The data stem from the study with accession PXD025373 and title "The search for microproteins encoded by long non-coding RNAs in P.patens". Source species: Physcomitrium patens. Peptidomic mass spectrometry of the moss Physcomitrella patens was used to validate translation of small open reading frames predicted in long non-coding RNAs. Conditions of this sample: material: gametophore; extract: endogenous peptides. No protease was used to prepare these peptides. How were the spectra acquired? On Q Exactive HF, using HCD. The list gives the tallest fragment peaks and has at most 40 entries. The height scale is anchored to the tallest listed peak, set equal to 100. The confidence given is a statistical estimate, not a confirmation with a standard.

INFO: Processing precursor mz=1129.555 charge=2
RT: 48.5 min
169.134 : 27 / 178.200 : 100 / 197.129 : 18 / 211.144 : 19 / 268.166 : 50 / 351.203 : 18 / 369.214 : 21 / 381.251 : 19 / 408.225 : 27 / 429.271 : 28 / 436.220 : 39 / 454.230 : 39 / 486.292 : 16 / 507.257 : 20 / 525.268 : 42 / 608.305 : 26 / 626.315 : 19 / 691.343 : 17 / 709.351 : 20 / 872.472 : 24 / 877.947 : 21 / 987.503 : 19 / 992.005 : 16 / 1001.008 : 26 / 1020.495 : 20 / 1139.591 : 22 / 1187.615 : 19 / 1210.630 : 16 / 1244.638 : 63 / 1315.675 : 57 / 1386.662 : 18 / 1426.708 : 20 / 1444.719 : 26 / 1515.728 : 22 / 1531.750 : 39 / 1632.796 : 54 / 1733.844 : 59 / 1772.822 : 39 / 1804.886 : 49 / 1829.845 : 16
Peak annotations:
| m/z | ion |
|---|---|
| 429.271 | y4 |
| 486.292 | y5 +G |
| 872.472 | y8 +KEE |
| 987.503 | y9 +D |
| 1187.615 | y11 +SL |
| 1244.638 | y12 +G |
| 1315.675 | y13 +A |
| 1444.719 | y14 +E |
| 1531.750 | y15 +S |
| 1632.796 | y16 +T |
| 1733.844 | y17 +T |
| 1804.886 | y18 +A |
| 1001.008 | y20^2 +PV |
| 454.230 | b5 |
| 525.268 | b6 +A |
| 626.315 | b7 +T |
| 1772.822 | b18 |
| 1829.845 | b19 +G |
| 1020.495 | b21^2 +PL |
| 1426.708 | y14-H2O |
| 992.005 | y20-H2O^2 |
| 436.220 | b5-H2O |
| 507.257 | b6-H2O |
| 608.305 | b7-H2O |
| 709.351 | b8-H2O |
| 169.134 | internal PV-CO |
| 197.129 | internal PV |
| 211.144 | internal PL |
| 268.166 | internal APV |
| 369.214 | internal PVAT |
| 381.251 | internal GPLL |
Best match: EGAPVATTSEAGSLDKEEGPLLS
Probability: 0.99
Also possible: none in contention
Mods: none
Matched intensity: 78%
Bonds covered: 14 of 22
Protein's organism: Physcomitrium patens